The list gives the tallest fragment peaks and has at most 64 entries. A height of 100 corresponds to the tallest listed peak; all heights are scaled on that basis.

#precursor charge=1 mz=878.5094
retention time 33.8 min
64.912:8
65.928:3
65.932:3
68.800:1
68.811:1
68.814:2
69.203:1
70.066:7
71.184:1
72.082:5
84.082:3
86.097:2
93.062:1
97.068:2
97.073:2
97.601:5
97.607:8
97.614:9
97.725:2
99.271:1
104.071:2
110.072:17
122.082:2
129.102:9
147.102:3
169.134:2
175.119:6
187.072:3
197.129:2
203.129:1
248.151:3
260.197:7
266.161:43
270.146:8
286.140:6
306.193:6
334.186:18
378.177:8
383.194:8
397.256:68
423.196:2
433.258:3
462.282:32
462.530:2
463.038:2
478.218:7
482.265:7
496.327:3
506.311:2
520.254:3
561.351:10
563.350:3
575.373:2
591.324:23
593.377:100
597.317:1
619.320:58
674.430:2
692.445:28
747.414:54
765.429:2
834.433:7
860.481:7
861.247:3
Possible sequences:
1. GEVPVHKL | 99%
Modifications: none | Formula: C40H67N11O11 | Calculated mass: 877.5022 Da | Precursor error: -0.0 ppm | Share of listed intensity explained: 76% | Backbone bonds with an ion: 6 of 7 | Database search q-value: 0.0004 | Protein match: Protein lin-7 homolog A (LIN7A, O14910) | Protein positions: 43-50 | Organism: Homo sapiens | Order not shown by the fragments: G1-E2
Explained peaks:
imm. P	70.066
imm. V	72.082
imm. K-NH3	84.082
imm. L/I	86.097
imm. H	110.072
int. VP-CO	169.134
b2+	187.072
int. VP	197.129
y2+	260.197
int. HK	266.161
b3+	286.140
int. PVH	334.186
b4+	383.194
y3+	397.256
int. VPVH	433.258
int. PVHK	462.282
b5+	482.265
y4+	496.327
a6+	591.324
y5+	593.377
b6+	619.320
y6+	692.445
b7+	747.414

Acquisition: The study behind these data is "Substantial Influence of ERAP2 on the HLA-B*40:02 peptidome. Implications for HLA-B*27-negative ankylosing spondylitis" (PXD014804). The sample was obtained from Homo sapiens. Conditions of this sample: strain: HMy2.C1R transfected with HLA-B*40:02; material: B lymphoblastoid cells; extract: HLA class I-bound peptides (W6/32 immunoaffinity, acid elution). No protease was added before measurement. Fragment spectra were generated by HCD and measured on Q Exactive.